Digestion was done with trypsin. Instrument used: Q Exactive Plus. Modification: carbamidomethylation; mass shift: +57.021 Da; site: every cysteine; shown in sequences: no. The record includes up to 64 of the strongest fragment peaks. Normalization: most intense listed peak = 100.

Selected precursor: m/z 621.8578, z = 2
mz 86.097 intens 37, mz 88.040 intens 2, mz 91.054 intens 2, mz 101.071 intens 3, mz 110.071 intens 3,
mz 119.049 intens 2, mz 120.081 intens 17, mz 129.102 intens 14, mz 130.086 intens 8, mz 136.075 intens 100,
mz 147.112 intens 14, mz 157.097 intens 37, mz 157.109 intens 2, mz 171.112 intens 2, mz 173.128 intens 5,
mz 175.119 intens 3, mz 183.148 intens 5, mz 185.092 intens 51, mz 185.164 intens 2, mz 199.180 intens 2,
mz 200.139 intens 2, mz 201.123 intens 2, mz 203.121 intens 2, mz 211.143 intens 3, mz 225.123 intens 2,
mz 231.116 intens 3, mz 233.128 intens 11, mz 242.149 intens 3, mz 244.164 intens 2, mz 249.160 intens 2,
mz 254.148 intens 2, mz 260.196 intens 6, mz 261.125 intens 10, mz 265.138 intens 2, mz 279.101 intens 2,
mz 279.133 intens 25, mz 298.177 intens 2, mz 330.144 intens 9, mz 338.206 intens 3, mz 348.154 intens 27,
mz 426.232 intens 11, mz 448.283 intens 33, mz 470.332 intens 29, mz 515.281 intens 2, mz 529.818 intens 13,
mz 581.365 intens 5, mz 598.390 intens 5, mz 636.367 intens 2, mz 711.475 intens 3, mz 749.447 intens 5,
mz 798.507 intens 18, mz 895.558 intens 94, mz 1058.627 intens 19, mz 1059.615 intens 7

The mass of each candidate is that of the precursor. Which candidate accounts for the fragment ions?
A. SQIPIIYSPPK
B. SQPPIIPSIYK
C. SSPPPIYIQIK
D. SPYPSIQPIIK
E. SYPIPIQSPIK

D, which is SPYPSIQPIIK. The counts of b and y ions that match are 3 for A, 2 for B, 2 for C, 12 for D and 5 for E.

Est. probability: 0.99
Annotated peaks: 147.112 y1; 260.196 y2; 470.332 y4; 598.390 y5; 711.475 y6; 798.507 y7; 895.558 y8; 448.283 y8^2; 1058.627 y9; 529.818 y9^2; 185.092 b2; 348.154 b3; 129.102 y1-H2O; 130.086 y1-NH3; 581.365 y5-NH3; 330.144 b3-H2O; 157.097 a2; 173.128 int SI-CO; 183.148 int PI-CO; 201.123 int SI; 211.143 int PI; 233.128 int PY-CO; 242.149 int IQ; 261.125 int PY; 298.177 int PSI; 426.232 int PSIQ; 636.367 int PSIQPI; 86.097 imm L/I; 101.071 imm Q; 136.075 imm Y